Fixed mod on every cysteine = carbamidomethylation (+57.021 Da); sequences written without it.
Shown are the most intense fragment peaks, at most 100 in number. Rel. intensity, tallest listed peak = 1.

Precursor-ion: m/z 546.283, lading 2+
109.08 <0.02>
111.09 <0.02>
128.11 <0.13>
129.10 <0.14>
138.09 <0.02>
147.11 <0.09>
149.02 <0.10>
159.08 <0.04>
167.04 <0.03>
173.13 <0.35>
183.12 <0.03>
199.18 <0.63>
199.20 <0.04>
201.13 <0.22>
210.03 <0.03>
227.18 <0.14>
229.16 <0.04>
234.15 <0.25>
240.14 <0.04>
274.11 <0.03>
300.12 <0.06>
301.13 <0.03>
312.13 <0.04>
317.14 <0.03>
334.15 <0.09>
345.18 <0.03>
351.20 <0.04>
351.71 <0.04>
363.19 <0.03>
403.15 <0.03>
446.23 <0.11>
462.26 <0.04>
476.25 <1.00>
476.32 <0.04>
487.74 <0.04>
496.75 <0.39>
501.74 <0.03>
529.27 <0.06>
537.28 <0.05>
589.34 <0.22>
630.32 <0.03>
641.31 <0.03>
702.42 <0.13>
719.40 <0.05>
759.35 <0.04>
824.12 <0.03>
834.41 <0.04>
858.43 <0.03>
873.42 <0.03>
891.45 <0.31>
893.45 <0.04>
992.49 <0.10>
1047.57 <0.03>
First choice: VTGDEKVESK
Probability: 0.99
PTMs: none | Cleavages seen: 7 of 9 | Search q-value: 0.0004 | Residues the ladder does not order: G3-D4, E5-K6
Peaks accounted for: 129.10 is y1-H2O+; 147.11 is y1+; 159.08 is int TG; 173.13 is a2+; 183.12 is b2-H2O+; 201.13 is b2+; 234.15 is y2+; 240.14 is b3-H2O+; 274.11 is int TGD; 345.18 is y3-H2O+; 351.20 is y6-H2O++; 363.19 is y3+; 403.15 is int TGDE; 446.23 is y8++; 462.26 is y4+; 487.74 is y9-H2O++; 496.75 is y9++; 537.28 is prec-H2O++; 630.32 is b6+; 719.40 is y6+; 858.43 is b8+; 891.45 is y8+

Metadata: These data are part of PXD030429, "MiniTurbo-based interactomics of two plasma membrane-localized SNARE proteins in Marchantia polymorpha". Taxon: Marchantia polymorpha. Digestion enzyme: trypsin. Fragment spectra were generated by HCD and measured on Q Exactive.